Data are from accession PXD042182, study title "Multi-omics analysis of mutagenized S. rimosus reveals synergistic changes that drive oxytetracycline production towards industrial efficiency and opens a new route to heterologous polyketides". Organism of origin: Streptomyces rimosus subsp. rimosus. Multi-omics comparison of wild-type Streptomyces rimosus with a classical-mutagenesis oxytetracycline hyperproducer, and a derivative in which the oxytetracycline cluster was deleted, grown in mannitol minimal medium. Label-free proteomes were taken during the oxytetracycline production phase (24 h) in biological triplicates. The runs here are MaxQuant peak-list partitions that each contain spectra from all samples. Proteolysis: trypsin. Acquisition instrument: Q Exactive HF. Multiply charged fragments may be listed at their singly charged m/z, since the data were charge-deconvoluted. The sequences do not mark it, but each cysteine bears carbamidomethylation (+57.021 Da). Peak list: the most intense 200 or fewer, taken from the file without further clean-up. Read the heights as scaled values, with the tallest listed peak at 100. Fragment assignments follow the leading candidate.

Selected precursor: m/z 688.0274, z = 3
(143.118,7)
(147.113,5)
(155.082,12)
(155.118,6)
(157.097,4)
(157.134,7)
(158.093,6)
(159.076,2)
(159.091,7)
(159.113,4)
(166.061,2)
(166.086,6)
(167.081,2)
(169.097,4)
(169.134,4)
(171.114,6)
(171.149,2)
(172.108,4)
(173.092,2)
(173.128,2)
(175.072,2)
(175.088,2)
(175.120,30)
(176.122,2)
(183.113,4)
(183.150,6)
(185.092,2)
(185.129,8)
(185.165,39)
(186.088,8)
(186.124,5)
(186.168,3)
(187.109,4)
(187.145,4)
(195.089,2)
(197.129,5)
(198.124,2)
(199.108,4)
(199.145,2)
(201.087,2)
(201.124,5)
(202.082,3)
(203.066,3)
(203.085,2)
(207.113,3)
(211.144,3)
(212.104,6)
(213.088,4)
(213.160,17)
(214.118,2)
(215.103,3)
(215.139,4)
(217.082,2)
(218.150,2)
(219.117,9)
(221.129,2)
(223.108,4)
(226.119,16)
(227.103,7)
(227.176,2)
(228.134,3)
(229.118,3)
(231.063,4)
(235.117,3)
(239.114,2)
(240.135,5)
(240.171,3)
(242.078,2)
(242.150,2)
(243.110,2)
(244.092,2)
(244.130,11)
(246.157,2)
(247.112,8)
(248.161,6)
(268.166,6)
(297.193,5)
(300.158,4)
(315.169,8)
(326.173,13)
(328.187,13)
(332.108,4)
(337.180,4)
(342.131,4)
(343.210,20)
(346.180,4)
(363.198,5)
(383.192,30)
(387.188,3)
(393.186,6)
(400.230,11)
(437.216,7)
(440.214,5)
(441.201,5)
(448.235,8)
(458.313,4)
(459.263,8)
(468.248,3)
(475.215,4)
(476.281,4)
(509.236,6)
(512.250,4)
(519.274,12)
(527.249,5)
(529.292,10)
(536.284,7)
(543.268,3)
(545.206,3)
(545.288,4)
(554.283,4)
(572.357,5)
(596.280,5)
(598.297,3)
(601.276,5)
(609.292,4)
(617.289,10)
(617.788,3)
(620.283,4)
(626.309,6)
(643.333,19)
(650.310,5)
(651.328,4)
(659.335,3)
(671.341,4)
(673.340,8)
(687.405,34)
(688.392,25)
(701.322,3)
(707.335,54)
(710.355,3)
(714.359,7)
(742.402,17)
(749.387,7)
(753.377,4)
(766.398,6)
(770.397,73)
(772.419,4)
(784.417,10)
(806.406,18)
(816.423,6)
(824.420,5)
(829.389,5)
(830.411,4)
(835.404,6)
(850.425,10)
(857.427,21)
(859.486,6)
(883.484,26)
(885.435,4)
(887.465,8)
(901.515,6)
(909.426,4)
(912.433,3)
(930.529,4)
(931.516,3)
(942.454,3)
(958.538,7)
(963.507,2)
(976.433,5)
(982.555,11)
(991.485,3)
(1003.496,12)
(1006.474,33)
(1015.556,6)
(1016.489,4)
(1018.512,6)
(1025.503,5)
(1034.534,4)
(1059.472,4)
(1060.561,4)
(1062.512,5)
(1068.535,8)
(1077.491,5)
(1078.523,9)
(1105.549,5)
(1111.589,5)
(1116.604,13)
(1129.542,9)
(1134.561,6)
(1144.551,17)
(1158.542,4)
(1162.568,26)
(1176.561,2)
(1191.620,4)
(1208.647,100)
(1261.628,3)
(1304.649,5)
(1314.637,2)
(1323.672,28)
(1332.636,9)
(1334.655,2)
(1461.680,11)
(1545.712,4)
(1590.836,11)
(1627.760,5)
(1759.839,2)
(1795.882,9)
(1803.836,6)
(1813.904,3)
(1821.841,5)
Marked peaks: [(158.093, "y1-NH3"), (175.120, "y1"), (176.122, "y1 13C"), (185.165, "a2"), (186.168, "a2 13C"), (212.104, "int GPG"), (213.160, "b2"), (268.166, "int PGI"), (326.173, "int IDP"), (328.187, "b3"), (337.180, "y5(2+)"), (342.131, "int DPE"), (383.192, "int PGID"), (437.216, "y3"), (441.201, "int DPEV"), (536.284, "y4"), (609.292, "int PGIDPE"), (626.309, "b7"), (673.340, "y5"), (753.377, "y6-NH3"), (770.397, "y6"), (883.484, "y7"), (982.555, "y8"), (1062.512, "b11-H2O"), (1111.589, "y9"), (1191.620, "y10-NH3"), (1208.647, "y10"), (1323.672, "y11"), (1590.836, "y14")]
Leading candidate: IVDSGPGIDPEVLPHVFDR - almost certain
Error: +3.5 ppm | Matched intensity: 31% | Backbone bonds with an ion: 14 of 18 | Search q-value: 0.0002 | Taxon: Streptomyces rimosus | Measured neutral mass: 2061.060 Da | Stretches of unproven order: I1-V2, S4-G5, P6-G7, F17-D18